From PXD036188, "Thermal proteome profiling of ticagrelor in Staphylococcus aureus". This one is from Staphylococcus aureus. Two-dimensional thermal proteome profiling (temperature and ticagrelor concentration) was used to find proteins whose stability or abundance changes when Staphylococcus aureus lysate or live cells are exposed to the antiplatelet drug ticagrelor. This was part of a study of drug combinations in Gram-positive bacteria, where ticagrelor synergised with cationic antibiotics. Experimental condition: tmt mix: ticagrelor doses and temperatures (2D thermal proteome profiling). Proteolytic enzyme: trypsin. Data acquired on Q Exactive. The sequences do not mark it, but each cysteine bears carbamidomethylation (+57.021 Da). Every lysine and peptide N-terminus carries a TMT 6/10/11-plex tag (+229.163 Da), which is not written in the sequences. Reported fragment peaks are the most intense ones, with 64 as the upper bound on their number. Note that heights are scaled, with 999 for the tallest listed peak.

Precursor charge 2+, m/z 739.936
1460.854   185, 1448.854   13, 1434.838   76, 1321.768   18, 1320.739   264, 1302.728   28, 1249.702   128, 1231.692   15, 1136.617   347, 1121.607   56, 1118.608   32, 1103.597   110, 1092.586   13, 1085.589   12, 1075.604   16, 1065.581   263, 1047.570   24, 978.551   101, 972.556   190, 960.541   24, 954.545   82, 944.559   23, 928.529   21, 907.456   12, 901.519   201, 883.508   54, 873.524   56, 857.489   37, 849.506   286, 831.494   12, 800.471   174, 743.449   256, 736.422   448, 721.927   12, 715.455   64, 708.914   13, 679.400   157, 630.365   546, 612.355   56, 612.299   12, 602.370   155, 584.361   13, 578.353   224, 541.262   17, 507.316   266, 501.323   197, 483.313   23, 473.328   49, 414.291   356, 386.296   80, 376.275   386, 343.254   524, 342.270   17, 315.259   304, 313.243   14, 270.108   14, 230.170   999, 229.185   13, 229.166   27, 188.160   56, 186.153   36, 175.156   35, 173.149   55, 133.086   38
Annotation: 376.275: y1 +K; 507.316: y2 +M; 578.353: y3 +A; 679.400: y4 +T; 736.422: y5 +G; 849.506: y6 +L; 978.551: y7 +E; 1065.581: y8 +S; 1136.617: y9 +A; 343.254: b1 +L; 414.291: b2 +A; 501.323: b3 +S; 630.365: b4 +E; 743.449: b5 +L; 800.471: b6 +G; 901.519: b7 +T; 972.556: b8 +A; 1103.597: b9 +M; 831.494: y6-H2O; 960.541: y7-H2O; 1047.570: y8-H2O; 1118.608: y9-H2O; 483.313: b3-H2O; 612.355: b4-H2O; 883.508: b7-H2O; 954.545: b8-H2O; 1085.589: b9-H2O; 315.259: a1; 386.296: a2; 473.328: a3; 602.370: a4; 715.455: a5; 873.524: a7; 944.559: a8; 1075.604: a9; 230.170: tag ion
Proposed peptide: LASELGTAMK (prob. 99%)
Formula: C59[13C]8H117N13[15N]2O19S
Calculated mass: 1477.8580 Da